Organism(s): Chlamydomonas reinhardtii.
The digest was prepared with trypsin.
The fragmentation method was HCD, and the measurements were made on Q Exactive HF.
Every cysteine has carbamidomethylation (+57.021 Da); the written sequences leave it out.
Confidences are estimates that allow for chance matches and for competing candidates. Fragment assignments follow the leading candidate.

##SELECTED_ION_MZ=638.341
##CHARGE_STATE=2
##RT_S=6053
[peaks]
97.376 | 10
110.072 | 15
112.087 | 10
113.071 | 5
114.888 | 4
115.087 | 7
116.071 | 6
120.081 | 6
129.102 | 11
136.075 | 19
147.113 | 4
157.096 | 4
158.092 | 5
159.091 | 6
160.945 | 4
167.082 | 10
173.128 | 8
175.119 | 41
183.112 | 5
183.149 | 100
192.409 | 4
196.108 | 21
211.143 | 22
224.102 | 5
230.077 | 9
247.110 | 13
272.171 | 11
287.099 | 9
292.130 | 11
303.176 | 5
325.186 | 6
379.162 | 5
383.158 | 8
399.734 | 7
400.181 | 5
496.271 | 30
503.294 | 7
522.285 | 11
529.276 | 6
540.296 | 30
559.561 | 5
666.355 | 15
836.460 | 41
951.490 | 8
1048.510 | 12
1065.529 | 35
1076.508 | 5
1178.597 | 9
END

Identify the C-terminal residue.
R, arginine.

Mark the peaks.
175.119 [y1 +R]; 503.294 [y4 +QSI]; 666.355 [y5 +Y]; 836.460 [y7 +GI]; 951.490 [y8 +D]; 1065.529 [y9 +N]; 211.143 [b2 +PL]; 325.186 [b3 +N]; 158.092 [y1-NH3]; 1048.510 [y9-NH3]; 183.149 [a2]; 230.077 [int ND]; 287.099 [int NDG]; 292.130 [int YQ]; 379.162 [int YQS]; 400.181 [int LNDG]; 112.087 [immonium R-NH3]; 136.075 [immonium Y]

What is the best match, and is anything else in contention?
PLNDGIYQSIR
Posterior probability: 99%

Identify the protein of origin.
Trichohyalin-plectin-homology domain-containing protein (CHLRE_14g629200v5, A8IUX7), residues 34 to 44.

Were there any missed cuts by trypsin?
Zero.

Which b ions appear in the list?
b2 and b3.